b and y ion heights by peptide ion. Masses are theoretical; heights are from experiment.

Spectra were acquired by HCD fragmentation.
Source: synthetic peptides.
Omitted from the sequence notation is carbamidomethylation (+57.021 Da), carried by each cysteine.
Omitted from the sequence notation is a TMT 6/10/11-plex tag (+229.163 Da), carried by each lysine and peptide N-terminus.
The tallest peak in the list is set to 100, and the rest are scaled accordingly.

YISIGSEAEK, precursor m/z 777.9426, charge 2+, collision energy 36
393.234 (100%) [b1] / 1049.568 (78%) [y8] / 593.350 (73%) [b3] / 849.452 (73%) [y6] / 1162.652 (53%) [y9] /
506.318 (52%) [b2] / 576.355 (42%) [y3] / 1050.567 (41%) [b8] / 376.276 (37%) [y1] / 962.536 (35%) [y7] /
979.530 (30%) [b7] / 706.434 (28%) [b4] / 763.455 (25%) [b5] / 1179.609 (21%) [b9] / 505.318 (20%) [y2] /
792.430 (18%) [y5] / 705.398 (13%) [y4]

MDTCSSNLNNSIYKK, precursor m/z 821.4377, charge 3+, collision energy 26
994.038 (100%) [y13++] / 476.238 (74%) [b2] / 896.597 (57%) [y3] / 376.276 (47%) [y1] / 1051.551 (40%) [y14++] /
1044.019 (37%) [b14++] / 605.882 (28%) [y6++] / 662.903 (27%) [y7++] / 1025.423 (27%) [b7] / 361.211 (26%) [b1] /
448.802 (25%) [y3++] / 548.860 (24%) [y5++] / 733.534 (22%) [y2] / 943.514 (22%) [y12++] / 505.344 (19%) [y4++] /
1138.507 (19%) [b8] / 719.445 (16%) [y8++] / 863.499 (16%) [y11++] / 737.316 (15%) [b4] / 1009.681 (15%) [y4] /
1096.713 (15%) [y5] / 776.467 (14%) [y9++] / 577.285 (13%) [b3] / 819.983 (13%) [y10++] / 824.348 (12%) [b5] /
911.380 (12%) [b6] / 1324.799 (11%) [y7] / 1252.550 (10%) [b9] / 1210.756 (9%) [y6] / 367.270 (6%) [y2++] /
1366.593 (6%) [b10] / 1453.625 (5%) [b11]

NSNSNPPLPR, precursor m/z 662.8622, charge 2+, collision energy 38
746.363 (100%) [b5] / 579.361 (62%) [y5] / 175.119 (59%) [y1] / 272.172 (30%) [y2] / 344.213 (23%) [b1] /
632.320 (21%) [b4] / 981.511 (20%) [y9] / 1053.553 (16%) [b8] / 894.479 (15%) [y8] / 545.288 (14%) [b3] /
431.245 (10%) [b2] / 843.416 (9%) [b6] / 780.436 (8%) [y7] / 482.309 (6%) [y4] / 693.404 (6%) [y6]

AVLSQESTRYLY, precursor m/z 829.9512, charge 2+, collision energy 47
301.207 (100%) [b1] / 400.276 (74%) [b2] / 513.360 (51%) [b3] / 600.392 (30%) [b4] / 728.450 (22%) [b5] /
857.493 (15%) [b6] / 802.409 (11%) [y6] / 182.081 (8%) [y1] / 944.525 (7%) [b7] / 614.330 (6%) [y4] /
458.229 (5%) [y3] / 1146.543 (5%) [y9] / 295.165 (4%) [y2] / 715.377 (4%) [y5] / 1045.573 (4%) [b8] /
931.452 (3%) [y7] / 1259.627 (3%) [y10] / 1059.510 (2%) [y8]

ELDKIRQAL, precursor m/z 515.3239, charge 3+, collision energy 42
472.794 (100%) [b4++] / 587.324 (52%) [b3] / 479.324 (38%) [y6++] / 529.337 (34%) [b5++] / 359.213 (32%) [b1] /
472.297 (24%) [b2] / 132.102 (22%) [y1] / 593.379 (15%) [y8++] / 536.837 (12%) [y7++] / 607.387 (11%) [b6++] /
487.299 (10%) [y4] / 203.139 (9%) [y2] / 600.383 (7%) [y5] / 671.416 (1%) [b7++] / 1072.668 (1%) [y7]

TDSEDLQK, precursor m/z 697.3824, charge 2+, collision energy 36
777.346 (100%) [b5] / 617.418 (70%) [y3] / 446.245 (65%) [b2] / 376.276 (50%) [y1] / 948.520 (46%) [y6] /
331.218 (25%) [b1] / 504.334 (24%) [y2] / 1018.489 (23%) [b7] / 1063.547 (18%) [y7] / 890.430 (17%) [b6] /
732.445 (9%) [y4] / 662.319 (8%) [b4] / 533.277 (7%) [b3]